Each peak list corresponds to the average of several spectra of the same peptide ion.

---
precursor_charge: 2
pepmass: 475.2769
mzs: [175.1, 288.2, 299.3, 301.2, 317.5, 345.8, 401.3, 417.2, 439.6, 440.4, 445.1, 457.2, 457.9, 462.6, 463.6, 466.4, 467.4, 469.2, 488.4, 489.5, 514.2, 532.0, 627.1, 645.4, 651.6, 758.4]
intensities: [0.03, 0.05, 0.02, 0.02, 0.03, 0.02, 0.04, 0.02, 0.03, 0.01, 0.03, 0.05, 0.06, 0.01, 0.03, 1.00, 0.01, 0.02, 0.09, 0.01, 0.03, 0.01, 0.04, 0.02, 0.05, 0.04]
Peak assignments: 175.1 (y1 +R), 288.2 (y2 +I), 401.3 (y3 +L), 488.4 (y4 +S), 651.6 (y5 +Y), 645.4 (b6-NH3), 758.4 (b7-NH3), 466.4 (p-H2O++), 489.5 (y4 isotope)
Proposed peptides:
#1 QGLYSLIR [firm, 99%]
Mods: none
Bond coverage: 5 of 7
Protein: E3 ubiquitin-protein ligase ptr1 (ptr1, O13834)
Residues: 2378-2385
Taxon: Schizosaccharomyces pombe
Order not shown by the fragments: Q1-L3

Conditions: The analysed material came from Schizosaccharomyces pombe. Ion dissociation was performed by CID. Fragments were measured at unit resolution, so match them within 0.5 m/z.